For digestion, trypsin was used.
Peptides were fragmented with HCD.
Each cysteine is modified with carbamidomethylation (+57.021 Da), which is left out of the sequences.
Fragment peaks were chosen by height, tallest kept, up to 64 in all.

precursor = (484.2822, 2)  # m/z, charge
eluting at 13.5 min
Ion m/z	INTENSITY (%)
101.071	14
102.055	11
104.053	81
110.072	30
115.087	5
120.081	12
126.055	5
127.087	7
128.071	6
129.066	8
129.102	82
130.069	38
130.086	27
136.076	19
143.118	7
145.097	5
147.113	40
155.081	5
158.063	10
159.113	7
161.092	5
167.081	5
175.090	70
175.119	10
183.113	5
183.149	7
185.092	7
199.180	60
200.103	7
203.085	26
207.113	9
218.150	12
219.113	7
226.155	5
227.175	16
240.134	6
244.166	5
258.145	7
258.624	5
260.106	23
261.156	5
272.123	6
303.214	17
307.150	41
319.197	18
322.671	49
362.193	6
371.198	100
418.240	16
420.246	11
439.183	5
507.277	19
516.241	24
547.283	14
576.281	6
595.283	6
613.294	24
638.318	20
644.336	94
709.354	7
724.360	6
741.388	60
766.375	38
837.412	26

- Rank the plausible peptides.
  1. ILPPEDRK 99%

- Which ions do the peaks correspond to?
  147.113 (y1), 303.214 (y2), 418.240 (y3), 547.283 (y4), 644.336 (y5), 322.671 (y5(2+)), 741.388 (y6), 371.198 (y6(2+)), 227.175 (b2), 129.102 (y1-H2O), 130.086 (y1-NH3), 724.360 (y6-NH3), 362.193 (y6-H2O(2+)), 199.180 (a2), 439.183 (internal PPED), 595.283 (internal PPEDR), 102.055 (imm E)
Another precursor seems to contribute: MAGAMSTTAK (2+, m/z 484.73): 203.085 (b2), 218.150 (y2), 260.106 (b3), 319.197 (y3), 420.246 (y4), 507.277 (y5), 638.318 (y6), 709.354 (y7), 766.375 (y8), 837.412 (y9)